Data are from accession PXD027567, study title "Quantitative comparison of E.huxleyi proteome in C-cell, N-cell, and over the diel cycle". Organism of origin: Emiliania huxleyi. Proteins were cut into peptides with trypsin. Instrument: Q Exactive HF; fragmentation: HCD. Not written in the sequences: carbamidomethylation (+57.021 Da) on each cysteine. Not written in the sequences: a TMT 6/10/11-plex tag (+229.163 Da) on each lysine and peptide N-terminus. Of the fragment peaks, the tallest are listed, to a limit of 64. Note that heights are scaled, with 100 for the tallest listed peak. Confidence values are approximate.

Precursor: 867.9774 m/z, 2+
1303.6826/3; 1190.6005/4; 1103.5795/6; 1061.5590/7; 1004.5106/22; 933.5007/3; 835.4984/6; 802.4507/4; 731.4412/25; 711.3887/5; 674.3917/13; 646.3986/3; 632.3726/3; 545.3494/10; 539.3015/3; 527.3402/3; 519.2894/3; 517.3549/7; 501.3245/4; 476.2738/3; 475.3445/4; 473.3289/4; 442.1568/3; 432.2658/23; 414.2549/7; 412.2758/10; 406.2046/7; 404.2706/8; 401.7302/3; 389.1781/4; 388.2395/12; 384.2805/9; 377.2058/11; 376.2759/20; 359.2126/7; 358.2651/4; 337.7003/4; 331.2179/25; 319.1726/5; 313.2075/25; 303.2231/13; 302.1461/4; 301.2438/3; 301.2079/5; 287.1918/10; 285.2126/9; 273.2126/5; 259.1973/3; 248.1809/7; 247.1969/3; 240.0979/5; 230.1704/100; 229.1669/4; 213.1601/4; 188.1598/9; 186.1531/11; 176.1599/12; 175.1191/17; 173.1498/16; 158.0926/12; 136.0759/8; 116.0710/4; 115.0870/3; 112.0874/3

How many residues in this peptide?
The peptide has 14 residues.

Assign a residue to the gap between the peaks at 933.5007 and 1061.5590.
With a residue mass of 128.0586, glutamine (Q) matches the gap of 128.0583.

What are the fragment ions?
whole tag: 230.17
b1: 331.22
y7: 731.44
b2: 432.27
b7: 1004.51
y1: 175.12
b4: 674.39
a1: 303.22
y1-NH3: 158.09
b3: 545.35
a2: 404.27
y4: 406.20
a3: 517.35
b2-H2O: 414.25
y10: 1061.56
b8: 1103.58
y3: 319.17
y11: 1190.60
y4-NH3: 389.18
b5: 802.45
y3-NH3: 302.15
b3-H2O: 527.34
y9: 933.50
y6: 632.37
immonium R-NH3: 112.09
a4: 646.40
y12: 1303.68
y5: 519.29

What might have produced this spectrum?
TTIEQSDVLLSGSR
P(correct): 99%
Alternatives: -

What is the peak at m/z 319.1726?
You are looking at y3 at m/z 319.1726, which corresponds to the last 3 residues (GSR), charge 1+.

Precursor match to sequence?
Computed m/z 867.9754, giving +2.3 ppm error.

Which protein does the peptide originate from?
Receptor of activated protein kinase C (EHUX00137_LOCUS44267, R1BX73), residues 23 to 36.

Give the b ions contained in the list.
b1, b2, b3, b4, b5, b7 and b8.